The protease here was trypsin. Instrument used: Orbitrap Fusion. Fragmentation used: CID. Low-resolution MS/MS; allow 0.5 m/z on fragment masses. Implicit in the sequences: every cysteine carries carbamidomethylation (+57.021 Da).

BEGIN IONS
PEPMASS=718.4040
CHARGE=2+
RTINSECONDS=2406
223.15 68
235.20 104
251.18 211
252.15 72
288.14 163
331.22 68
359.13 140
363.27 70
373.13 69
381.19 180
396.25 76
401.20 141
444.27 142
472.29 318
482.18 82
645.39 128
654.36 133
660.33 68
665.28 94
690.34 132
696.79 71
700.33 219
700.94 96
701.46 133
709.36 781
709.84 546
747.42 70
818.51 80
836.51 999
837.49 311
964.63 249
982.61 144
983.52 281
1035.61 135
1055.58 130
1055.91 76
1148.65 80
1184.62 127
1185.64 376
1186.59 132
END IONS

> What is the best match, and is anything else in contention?
GMVLAKPGSITPHK (confidence 99%)

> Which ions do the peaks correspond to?
288.14 b(3); 363.27 y(3)-H2O; 373.13 a(4); 381.19 y(3); 401.20 b(4); 444.27 a(5); 472.29 b(5); 482.18 y(4); 645.39 b(13)^2+; 665.28 y(6)-NH3; 709.36 p-H2O^2+; 818.51 y(8)-H2O; 836.51 y(8); 837.49 y(8) 13C; 964.63 y(9); 1035.61 y(10); 1055.58 b(11); 1148.65 y(11)

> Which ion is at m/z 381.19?
mz=381.19; ion=y(3); description=the last 3 residues (PHK), charge 1+

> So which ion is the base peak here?
Ion y(8) is the peak at m/z 836.51: the last 8 residues (PGSITPHK), charge 1+.

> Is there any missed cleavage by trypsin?
None present.

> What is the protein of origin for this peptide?
Elongation factor Tu (tufA, B7FC96), residues 212 to 225.